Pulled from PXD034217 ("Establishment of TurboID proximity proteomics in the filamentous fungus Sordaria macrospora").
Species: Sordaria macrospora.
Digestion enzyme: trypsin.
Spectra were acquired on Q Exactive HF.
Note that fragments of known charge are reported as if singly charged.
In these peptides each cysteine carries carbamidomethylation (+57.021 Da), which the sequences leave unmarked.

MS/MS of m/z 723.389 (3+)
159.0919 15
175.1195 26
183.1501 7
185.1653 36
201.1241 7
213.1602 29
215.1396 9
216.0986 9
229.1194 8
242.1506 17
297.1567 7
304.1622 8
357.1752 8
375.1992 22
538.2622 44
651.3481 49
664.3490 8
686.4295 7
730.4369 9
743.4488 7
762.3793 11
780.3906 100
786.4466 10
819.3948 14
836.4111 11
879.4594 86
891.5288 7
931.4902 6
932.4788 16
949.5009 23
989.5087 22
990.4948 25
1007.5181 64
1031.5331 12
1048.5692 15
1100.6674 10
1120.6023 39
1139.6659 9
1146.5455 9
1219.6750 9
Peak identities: 175.1195 -> y1; 185.1653 -> a2; 201.1241 -> internal-VE-CO; 213.1602 -> b2; 215.1396 -> internal-IT; 216.0986 -> internal-TN; 229.1194 -> internal-VE; 242.1506 -> internal-IQ; 304.1622 -> y2; 357.1752 -> internal-QVE; 375.1992 -> y3; 538.2622 -> y4; 651.3481 -> y5; 762.3793 -> y6-H2O; 780.3906 -> y6; 879.4594 -> y7; 931.4902 -> b9-H2O; 932.4788 -> b9-NH3; 949.5009 -> b9; 989.5087 -> y8-H2O; 990.4948 -> y8-NH3; 1007.5181 -> y8; 1048.5692 -> b10; 1120.6023 -> y9; 1219.6750 -> y10
Proposed peptide: VIITNTSGYVIQVELYAER (confidence 99%)
Theoretical neutral mass: 2167.1525 Da
Bond coverage: 11 of 18
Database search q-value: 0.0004
From protein: Biotin carboxylase (SMACR_09567, A0A8S8ZG96)
Location: 1460-1478
Protein's organism: Sordaria macrospora
Observed mass: 2167.145 Da
Order not fixed by the main ion series: V1-I2, I3-Y9